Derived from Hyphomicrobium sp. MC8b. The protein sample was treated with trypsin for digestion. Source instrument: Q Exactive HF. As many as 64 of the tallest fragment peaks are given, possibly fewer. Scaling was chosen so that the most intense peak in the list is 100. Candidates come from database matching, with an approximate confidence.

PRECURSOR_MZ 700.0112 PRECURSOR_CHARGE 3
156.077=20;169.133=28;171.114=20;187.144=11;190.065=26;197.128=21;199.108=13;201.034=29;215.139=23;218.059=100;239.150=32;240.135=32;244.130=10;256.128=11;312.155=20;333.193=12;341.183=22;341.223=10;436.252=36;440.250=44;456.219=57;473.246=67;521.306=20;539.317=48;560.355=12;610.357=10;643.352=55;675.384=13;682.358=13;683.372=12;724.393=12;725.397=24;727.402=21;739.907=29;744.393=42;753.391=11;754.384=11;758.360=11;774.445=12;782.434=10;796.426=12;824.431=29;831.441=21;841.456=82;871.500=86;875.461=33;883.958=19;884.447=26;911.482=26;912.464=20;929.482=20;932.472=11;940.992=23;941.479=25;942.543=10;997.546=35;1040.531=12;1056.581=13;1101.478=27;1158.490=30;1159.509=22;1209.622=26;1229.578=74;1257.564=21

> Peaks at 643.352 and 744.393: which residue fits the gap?
The interval measures 101.041 and matches threonine (T), residue mass 101.048.

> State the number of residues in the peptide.
The peptide is 20 residues long.

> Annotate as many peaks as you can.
{"473.246": "y4", "643.352": "y6", "744.393": "y7", "841.456": "y8", "997.546": "y10", "1209.622": "y12", "683.372": "y13²⁺", "739.907": "y14²⁺", "875.461": "y17²⁺", "940.992": "y18²⁺", "218.059": "b2", "1101.478": "b10", "1158.490": "b11", "1257.564": "b12", "456.219": "y4-NH3", "824.431": "y8-NH3", "831.441": "y16-NH3²⁺", "932.472": "y18-NH3²⁺", "190.065": "a2", "1229.578": "a12", "169.133": "internal VP-CO", "171.114": "internal GL", "197.128": "internal VP", "199.108": "internal PT", "256.128": "internal PTG"}

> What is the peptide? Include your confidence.
GC(cam)MAAELRPDGVPTGLPSRN
Posterior probability: 0.99

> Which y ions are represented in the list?
y4, y6, y7, y8, y10, y12, y13, y14, y17 and y18.

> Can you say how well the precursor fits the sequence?
The error is +1.1 ppm relative to the theoretical m/z of 700.0105.

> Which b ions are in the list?
b2, b10, b11 and b12.

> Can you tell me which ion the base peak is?
What appears at m/z 218.059 is b2, namely the first 2 residues (GC), charge 1+.